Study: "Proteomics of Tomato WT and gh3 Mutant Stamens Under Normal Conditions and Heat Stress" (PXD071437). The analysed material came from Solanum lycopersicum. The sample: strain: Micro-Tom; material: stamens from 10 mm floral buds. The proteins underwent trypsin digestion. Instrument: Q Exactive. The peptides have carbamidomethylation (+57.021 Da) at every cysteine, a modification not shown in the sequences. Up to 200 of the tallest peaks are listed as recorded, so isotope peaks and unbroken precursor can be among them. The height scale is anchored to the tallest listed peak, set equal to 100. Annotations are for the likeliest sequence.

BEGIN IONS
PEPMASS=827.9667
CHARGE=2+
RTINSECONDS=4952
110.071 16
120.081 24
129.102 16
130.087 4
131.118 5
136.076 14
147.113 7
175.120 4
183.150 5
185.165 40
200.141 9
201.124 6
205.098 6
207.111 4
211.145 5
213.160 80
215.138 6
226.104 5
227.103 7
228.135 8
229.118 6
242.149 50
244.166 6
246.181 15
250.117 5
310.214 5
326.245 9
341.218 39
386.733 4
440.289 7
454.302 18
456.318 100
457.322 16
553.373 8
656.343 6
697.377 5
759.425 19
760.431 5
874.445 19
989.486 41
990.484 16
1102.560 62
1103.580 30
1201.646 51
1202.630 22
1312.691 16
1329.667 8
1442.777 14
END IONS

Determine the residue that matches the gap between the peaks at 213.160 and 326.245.
The difference is 113.085, which corresponds to leucine or isoleucine (L/I), residue mass 113.084.

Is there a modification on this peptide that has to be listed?
No, none to report.

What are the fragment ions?
147.113 y1, 246.181 y2, 456.318 y4, 759.425 y7, 874.445 y8, 989.486 y9, 1102.560 y10, 1201.646 y11, 1442.777 y13, 213.160 b2, 326.245 b3, 454.302 b4, 553.373 b5, 129.102 y1-H2O, 130.087 y1-NH3, 656.343 y12-H2O++, 185.165 a2, 183.150 internal PI-CO, 200.141 internal QV-CO, 201.124 internal LD-CO, 211.145 internal PI, 228.135 internal QV, 229.118 internal LD, 242.149 internal IQ, 310.214 internal PIV, 341.218 internal VIQ, 440.289 internal VIQV, 457.322 y4 isotope, 760.431 y7 isotope, 990.484 y9 isotope

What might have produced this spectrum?
LVIQVLDDSTDPIVK (very high, 99%)